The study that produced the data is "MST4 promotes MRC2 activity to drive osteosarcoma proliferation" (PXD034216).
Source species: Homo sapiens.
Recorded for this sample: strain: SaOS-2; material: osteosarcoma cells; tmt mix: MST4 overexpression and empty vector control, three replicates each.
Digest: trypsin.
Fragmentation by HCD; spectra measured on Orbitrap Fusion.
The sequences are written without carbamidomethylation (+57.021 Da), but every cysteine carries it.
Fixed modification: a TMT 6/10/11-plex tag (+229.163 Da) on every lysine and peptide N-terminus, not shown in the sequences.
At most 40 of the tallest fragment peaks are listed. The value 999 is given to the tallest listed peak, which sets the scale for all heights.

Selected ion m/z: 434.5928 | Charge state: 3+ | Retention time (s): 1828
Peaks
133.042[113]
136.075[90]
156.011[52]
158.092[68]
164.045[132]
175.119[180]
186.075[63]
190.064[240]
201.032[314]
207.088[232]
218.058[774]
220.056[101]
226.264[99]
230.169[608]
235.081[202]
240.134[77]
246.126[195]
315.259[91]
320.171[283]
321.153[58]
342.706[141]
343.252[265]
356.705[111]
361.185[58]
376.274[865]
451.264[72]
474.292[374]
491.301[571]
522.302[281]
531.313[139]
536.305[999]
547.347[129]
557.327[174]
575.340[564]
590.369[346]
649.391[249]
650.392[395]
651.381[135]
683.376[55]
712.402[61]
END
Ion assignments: 376.274: y_1 +K | 491.301: y_2 +D | 590.369: y_3 +V | 343.252: b_1 +L | 474.292: b_2 +M | 575.340: b_3 +T | 712.402: b_4 +H | 356.705: b_4^2 | 557.327: b_3-18 | 315.259: a_1 | 547.347: a_3 | 651.381: prec^2 | 230.169: tag ion
Peptide: LMTHVDK (confidence 0.99)
Mass error: -1.0 ppm
Backbone bonds with an ion: 6 of 6
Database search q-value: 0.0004
From protein: AP-3 complex subunit delta-1 (AP3D1, O14617)
Protein positions: 380-386
Neutral mass: 1300.757 Da